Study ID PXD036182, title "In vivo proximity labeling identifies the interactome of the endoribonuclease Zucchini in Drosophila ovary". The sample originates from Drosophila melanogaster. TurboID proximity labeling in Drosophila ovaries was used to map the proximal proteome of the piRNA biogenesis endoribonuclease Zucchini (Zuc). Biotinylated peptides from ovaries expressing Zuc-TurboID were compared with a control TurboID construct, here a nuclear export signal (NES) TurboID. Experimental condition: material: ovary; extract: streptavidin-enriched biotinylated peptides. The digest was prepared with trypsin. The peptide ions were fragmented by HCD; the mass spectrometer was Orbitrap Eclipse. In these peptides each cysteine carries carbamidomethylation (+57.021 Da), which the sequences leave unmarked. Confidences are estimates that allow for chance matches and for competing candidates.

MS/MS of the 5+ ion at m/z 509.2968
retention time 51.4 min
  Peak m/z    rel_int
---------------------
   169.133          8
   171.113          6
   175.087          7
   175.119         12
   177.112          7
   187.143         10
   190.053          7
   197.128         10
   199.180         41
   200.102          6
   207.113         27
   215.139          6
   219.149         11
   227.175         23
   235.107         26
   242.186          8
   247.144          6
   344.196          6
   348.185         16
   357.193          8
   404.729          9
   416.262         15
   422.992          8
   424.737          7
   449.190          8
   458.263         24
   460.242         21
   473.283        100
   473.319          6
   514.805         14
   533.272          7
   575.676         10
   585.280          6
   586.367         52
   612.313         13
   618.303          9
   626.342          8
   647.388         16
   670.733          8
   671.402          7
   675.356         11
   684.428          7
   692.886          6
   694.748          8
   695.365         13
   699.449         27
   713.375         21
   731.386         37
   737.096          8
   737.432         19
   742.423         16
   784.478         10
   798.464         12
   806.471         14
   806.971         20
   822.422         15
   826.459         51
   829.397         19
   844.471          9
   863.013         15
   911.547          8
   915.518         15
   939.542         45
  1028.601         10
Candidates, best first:
  YAVGAAATILKVDQIIMAKRAGGPK, 90%
Precursor mass error: +0.4 ppm
Bond coverage: 10 of 24
From protein: T-complex protein 1 subunit theta (CCT8, Q7K3J0)
Location: 511-535
Order not fixed by the main ion series: Y1-A2, G4-A6, A7-I9, D13-I15, A18-K25
Fragment annotation: 784.478 y8, 915.518 y9, 458.263 y9²⁺, 1028.601 y10, 514.805 y10²⁺, 692.886 y13²⁺, 742.423 y14²⁺, 806.471 y15²⁺, 863.013 y16²⁺, 575.676 y16³⁺, 670.733 y19³⁺, 737.096 y22³⁺, 235.107 b2, 533.272 b6, 207.113 a2, 200.102 internal-GAA, 737.432 y22³⁺ iso1, 806.971 y15²⁺ iso1
Likely interfering peptide: LRPQMSILLGGLAR, 3+, precursor 508.97. Ions: 175.119 y1, 416.262 y4, 473.283 y5, 586.367 y6, 626.342 b5, 699.449 y7, 713.375 b6, 826.459 b7, 939.542 b8